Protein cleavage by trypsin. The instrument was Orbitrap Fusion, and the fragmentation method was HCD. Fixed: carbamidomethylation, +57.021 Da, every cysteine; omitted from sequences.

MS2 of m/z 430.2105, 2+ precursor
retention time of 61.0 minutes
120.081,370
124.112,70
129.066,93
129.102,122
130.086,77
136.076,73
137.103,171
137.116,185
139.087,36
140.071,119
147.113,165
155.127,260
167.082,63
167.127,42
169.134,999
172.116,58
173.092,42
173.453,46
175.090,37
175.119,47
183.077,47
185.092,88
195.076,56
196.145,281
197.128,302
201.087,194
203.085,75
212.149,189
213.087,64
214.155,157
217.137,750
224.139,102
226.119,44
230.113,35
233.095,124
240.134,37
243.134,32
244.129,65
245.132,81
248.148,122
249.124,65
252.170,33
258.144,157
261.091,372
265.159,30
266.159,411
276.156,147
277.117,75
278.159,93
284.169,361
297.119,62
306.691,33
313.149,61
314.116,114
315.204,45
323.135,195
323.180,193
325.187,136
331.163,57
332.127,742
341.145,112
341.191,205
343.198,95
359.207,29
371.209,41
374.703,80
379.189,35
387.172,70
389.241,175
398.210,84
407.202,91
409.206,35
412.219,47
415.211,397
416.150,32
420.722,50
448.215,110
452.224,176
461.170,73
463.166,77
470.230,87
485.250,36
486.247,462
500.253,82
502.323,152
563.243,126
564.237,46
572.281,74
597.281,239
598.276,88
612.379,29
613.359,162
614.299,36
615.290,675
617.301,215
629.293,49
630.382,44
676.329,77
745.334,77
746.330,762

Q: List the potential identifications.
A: IMEAMEK[+8.0142]
How sure: 99%

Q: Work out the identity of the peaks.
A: 155.127 = y1 +K[+8.0142], 284.169 = y2 +E, 415.211 = y3 +M, 486.247 = y4 +A, 615.290 = y5 +E, 746.330 = y6 +M, 245.132 = b2 +IM, 137.116 = y1-H2O, 266.159 = y2-H2O, 597.281 = y5-H2O, 217.137 = a2, 314.116 = internal MEA-H2O, 332.127 = internal MEA, 461.170 = internal EAME, 463.166 = internal MEAM

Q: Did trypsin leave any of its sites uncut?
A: None were missed.

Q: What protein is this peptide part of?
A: Peptidyl-prolyl cis-trans isomerase NIMA-interacting 4 (PIN4, Q9Y237), residues 51 to 57.